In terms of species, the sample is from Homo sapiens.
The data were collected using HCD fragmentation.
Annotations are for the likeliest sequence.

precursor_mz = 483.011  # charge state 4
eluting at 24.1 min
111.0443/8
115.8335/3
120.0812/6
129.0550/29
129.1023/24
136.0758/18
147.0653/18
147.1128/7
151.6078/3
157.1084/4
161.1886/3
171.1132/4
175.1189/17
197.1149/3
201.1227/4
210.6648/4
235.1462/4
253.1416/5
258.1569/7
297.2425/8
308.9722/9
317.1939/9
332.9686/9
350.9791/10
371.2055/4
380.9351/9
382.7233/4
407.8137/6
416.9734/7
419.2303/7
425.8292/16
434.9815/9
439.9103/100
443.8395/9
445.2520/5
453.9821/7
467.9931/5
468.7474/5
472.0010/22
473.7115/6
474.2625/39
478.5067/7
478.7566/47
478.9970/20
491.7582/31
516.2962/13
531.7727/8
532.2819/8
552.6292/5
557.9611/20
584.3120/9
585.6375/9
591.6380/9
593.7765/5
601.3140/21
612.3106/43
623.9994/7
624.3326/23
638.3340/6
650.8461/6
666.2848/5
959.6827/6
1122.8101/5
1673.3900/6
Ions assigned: 175.1189 y1, 317.1939 y3, 445.2520 y4, 474.2625 y8^2, 531.7727 y9^2, 439.9103 y11^3, 557.9611 y14^3, 591.6380 y15^3, 258.1569 b2, 612.3106 b5, 491.7582 b8^2, 585.6375 b15^3, 157.1084 y1-H2O, 601.3140 y10-NH3^2, 650.8461 y11-NH3^2, 584.3120 a5, 478.5067 precursor-H2O^4, 478.7566 precursor-NH3^4, 371.2055 int. VRD, 120.0812 F immonium
Potential peptides:
1. RTPQEVRDFQRAQAAR: high, 99%
PTMs: none | Molecular formula: C80H133N31O25 | Intensity explained: 51% | Stretches of unproven order: P3-E5, V6-R7, F9-A12